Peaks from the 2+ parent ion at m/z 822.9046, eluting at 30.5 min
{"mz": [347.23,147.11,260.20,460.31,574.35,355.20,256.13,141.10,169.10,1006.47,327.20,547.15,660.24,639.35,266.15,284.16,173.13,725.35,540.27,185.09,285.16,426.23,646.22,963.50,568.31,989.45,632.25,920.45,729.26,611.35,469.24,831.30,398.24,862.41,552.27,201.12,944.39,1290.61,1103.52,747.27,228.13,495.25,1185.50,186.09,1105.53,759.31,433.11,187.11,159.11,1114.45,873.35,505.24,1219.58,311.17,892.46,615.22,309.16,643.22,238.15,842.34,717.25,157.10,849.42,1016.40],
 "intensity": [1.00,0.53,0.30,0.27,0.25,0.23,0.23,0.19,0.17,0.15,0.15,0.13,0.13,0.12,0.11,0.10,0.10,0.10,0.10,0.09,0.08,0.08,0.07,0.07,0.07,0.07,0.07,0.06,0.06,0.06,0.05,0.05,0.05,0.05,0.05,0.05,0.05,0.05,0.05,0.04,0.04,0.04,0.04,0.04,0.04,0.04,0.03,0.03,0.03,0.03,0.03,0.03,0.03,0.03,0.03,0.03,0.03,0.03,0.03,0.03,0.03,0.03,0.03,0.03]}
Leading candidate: APSVANVGSHC[Trioxidation]NLSLK [0.90]
Mods: trioxidation on C11
Bonds covered: 13 of 15
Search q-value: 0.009
Protein: Filamin A (FLNA, A0A8C0TBZ3)
Position in protein: 2150-2165
Organism: Canis lupus
Measured neutral mass: 1643.795 Da
Stretches of unproven order: A1-P2, G8-S9
Assigned peaks: 141.10 a2 | 147.11 y1 | 157.10 internal-VG | 159.11 internal-SV-CO | 169.10 b2 | 173.13 internal-LS-CO | 185.09 internal-PS | 186.09 internal-AN | 187.11 internal-SV | 201.12 internal-LS | 228.13 a3 | 256.13 b3 | 260.20 y2 | 266.15 internal-PSV-H2O | 284.16 internal-PSV | 285.16 internal-VAN | 327.20 a4 | 347.23 y3 | 355.20 b4 | 398.24 a5 | 426.23 b5 | 433.11 internal-GSHC[Trioxidation] | 460.31 y4 | 469.24 internal-PSVAN | 540.27 b6 | 568.31 internal-PSVANV | 574.35 y5 | 611.35 a7 | 639.35 b7 | 725.35 y6 | 862.41 y7 | 892.46 a10 | 920.45 b10 | 1006.47 y9 | 1105.53 y10 | 1185.50 b12 | 1219.58 y11 | 1290.61 y12

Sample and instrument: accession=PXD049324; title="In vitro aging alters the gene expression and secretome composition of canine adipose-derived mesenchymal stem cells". Species: Canis lupus familiaris. Conditions of this sample: strain: adipose-derived mesenchymal stem cells; material: secretome (conditioned culture medium); health: healthy donor; medium: serum-free DMEM low glucose, 48 h; extract: TCA/deoxycholate protein precipitation, trypsin digest. The proteins were cleaved with trypsin. The instrument was Q Exactive Plus.